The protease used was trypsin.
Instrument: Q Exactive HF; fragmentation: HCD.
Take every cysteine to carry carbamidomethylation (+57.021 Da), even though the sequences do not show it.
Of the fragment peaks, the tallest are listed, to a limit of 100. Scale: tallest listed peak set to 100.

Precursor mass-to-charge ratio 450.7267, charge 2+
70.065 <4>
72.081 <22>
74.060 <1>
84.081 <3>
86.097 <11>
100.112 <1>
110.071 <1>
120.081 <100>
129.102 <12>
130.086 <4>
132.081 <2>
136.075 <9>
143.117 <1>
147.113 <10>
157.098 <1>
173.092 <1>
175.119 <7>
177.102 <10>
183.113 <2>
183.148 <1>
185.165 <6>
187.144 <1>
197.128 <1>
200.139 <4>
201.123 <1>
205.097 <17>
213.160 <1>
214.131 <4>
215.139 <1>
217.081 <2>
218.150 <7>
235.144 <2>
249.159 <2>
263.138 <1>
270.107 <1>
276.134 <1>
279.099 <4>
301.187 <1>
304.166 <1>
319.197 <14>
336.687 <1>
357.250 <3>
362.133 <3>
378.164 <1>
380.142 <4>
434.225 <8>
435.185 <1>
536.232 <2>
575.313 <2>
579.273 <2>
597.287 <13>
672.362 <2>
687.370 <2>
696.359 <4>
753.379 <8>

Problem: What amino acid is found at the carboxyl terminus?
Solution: Lysine (K).

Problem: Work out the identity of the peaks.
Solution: y1 147.113; y2 218.150; y3 319.197; y4 434.225; y5 597.287; y6 696.359; y7 753.379; b2 205.097; b3 304.166; y1-H2O 129.102; y1-NH3 130.086; y2-H2O 200.139; y2-NH3 201.123; y3-H2O 301.187; y5-H2O 579.273; a2 177.102; internal GV 157.098; internal TA 173.092; internal DT 217.081; internal VY-CO 235.144; internal VY 263.138; internal YD 279.099; internal YDT-H2O 362.133; internal VYD 378.164; internal YDT 380.142; internal GVYD 435.185; imm. V 72.081; imm. T 74.060; imm. K-NH3 84.081; imm. F 120.081; imm. Y 136.075

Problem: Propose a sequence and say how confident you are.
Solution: FGVYDTAK (prob. 99%)

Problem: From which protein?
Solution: ADP/ATP translocase 1 (SLC25A4, P02722, Bos taurus), residues 192 to 199; it is shared, with other genes numbering 2.

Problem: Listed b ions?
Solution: b2 and b3.